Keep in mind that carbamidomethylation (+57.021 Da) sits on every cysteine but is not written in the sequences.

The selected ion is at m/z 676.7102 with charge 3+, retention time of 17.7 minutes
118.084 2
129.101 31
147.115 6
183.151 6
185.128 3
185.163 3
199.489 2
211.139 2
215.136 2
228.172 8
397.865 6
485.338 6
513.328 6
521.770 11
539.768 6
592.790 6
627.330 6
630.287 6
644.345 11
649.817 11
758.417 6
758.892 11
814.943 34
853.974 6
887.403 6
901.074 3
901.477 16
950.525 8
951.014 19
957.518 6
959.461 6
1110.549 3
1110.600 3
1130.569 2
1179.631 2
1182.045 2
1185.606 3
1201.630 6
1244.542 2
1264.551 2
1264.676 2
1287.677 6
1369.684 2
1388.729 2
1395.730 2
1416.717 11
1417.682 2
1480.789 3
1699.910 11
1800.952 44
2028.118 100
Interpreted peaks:
mz,ion
147.115,y1
1287.677,y11
644.345,y11++
1416.717,y12
814.943,y14++
1699.910,y15
1800.952,y16
950.525,y17++
228.172,b2
129.101,y1-H2O
957.518,y8-NH3
2028.118,precursor
Ranking: {"KVTAIVESPEGERIICVK": "90%"}
Modified residues: only the fixed ones | Chemical formula: C88H154N24O28S | Theoretical neutral mass: 2027.1085 Da | Precursor error: +0.1 ppm | Explained intensity: 59% | Cleavages seen: 7 of 17 | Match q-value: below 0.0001 | Precursor neutral mass: 2027.109 Da | Order taken from the database: I5-V6, S8-V17

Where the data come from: Schwanniomyces etchellsii was grown in freshwater-based (YPD) or seawater-based (SW-YPD) medium and sampled at different growth stages. Proteomes were compared to find molecular features behind its halotolerance. Recorded for this sample: organism: Schwanniomyces etchellsii; strain: CECT 11406; material: yeast cells. Proteins were proteolysed with trypsin. Measured on TripleTOF 6600+.